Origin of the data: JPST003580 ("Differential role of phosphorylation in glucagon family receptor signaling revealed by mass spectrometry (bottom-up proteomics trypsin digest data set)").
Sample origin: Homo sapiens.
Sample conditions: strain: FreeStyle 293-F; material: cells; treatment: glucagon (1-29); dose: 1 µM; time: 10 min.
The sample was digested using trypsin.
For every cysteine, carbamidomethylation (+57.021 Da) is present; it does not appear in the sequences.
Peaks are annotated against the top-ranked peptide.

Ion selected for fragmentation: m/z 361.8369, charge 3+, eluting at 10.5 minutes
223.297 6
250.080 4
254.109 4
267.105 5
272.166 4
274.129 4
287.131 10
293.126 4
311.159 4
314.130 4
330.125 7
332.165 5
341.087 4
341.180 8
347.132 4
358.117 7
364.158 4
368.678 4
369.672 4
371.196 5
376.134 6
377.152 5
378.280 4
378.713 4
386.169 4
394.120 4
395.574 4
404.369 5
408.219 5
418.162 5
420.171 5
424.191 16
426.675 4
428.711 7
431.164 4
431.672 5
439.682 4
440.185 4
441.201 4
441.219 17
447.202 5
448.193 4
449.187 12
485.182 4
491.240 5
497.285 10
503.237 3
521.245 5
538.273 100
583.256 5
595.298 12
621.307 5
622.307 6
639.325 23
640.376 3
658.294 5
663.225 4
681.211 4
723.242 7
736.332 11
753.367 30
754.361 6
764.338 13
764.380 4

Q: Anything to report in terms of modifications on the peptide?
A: Modifications to report: none.

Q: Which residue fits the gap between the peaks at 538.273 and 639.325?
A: It works out to 101.052, which fits threonine (T) (residue mass 101.048).

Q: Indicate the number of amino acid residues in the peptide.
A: It contains 9 residues.

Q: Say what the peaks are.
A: {"441.219": "y3 +HER", "538.273": "y4 +P", "639.325": "y5 +T", "753.367": "y6 +N", "287.131": "y2-NH3", "424.191": "y3-NH3", "521.245": "y4-NH3", "621.307": "y5-H2O", "311.159": "y5-H2O++", "736.332": "y6-NH3", "368.678": "y6-NH3++", "448.193": "y7-H2O++"}

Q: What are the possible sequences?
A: AVCNTPHER
ID confidence: 98%
Could also be: nothing close

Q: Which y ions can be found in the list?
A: y3, y4, y5 and y6.

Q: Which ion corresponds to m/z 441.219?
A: At m/z 441.219: y3, corresponding to the last 3 residues (HER), charge 1+.